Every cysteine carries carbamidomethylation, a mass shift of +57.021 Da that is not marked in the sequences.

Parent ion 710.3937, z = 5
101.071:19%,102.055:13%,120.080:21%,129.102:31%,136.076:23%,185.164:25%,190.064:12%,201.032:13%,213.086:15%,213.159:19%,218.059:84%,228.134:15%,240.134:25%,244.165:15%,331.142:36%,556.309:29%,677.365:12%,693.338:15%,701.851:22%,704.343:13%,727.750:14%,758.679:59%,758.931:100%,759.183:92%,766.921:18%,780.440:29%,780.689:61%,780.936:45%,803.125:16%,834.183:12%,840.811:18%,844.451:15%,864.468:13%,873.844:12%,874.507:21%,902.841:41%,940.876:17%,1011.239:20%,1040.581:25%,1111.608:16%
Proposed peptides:
* GCIVSPDLSVLNLVIVKKGESDLPGLTDVEKPR [fairly confident]
PTMs: only the fixed ones; Calculated mass: 3546.9331 Da; Precursor error: -0.3 ppm; Bond coverage: 10 of 32; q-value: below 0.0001
Annotation:
101.071:19% (?),102.055:13% (immonium E),120.080:21% (?),129.102:31% (?),136.076:23% (?),185.164:25% (?),190.064:12% (a2),201.032:13% (?),213.086:15% (?),213.159:19% (?),218.059:84% (b2),228.134:15% (?),240.134:25% (?),244.165:15% (?),331.142:36% (b3),556.309:29% (y10++),677.365:12% (?),693.338:15% (?),701.851:22% (?),704.343:13% (?),727.750:14% (?),758.679:59% (?),758.931:100% (?),759.183:92% (?),766.921:18% (?),780.440:29% (?),780.689:61% (?),780.936:45% (?),803.125:16% (y22+++),834.183:12% (?),840.811:18% (y23+++),844.451:15% (y7),864.468:13% (b25+++),873.844:12% (y24+++),874.507:21% (?),902.841:41% (y25+++),940.876:17% (?),1011.239:20% (y28+++),1040.581:25% (?),1111.608:16% (y10)

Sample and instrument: The protein sample was treated with trypsin for digestion. Peptides were fragmented with HCD and the spectra were recorded on Orbitrap Exploris 480.